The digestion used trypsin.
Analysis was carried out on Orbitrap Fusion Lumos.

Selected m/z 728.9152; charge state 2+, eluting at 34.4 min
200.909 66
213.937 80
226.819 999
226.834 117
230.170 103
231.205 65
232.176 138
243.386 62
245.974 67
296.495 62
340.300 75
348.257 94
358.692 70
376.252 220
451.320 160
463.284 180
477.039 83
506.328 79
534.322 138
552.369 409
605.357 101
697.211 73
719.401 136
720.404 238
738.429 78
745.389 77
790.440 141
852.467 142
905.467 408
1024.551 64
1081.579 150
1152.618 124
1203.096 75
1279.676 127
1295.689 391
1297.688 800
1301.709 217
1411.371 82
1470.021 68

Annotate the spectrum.
- y1, 451.320
- y2, 552.369
- y4, 738.429
- y5, 852.467
- y8, 1081.579
- b1, 376.252
- b2, 463.284
- b3, 534.322
- b4, 605.357
- b5, 719.401
- b6, 790.440
- b7, 905.467
- a1, 348.257
- a3, 506.328
- precursor-NH3^2+, 720.404

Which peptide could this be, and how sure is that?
{"(tmtpro)-ASAANADTK(tmtpro)": "99%"}

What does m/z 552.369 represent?
The peak at m/z 552.369 belongs to y2, i.e. the last 2 residues (TK), charge 1+.

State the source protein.
Outer membrane protein beta-barrel domain-containing protein (Bd3180, Q6MIH7), residues 66 to 74.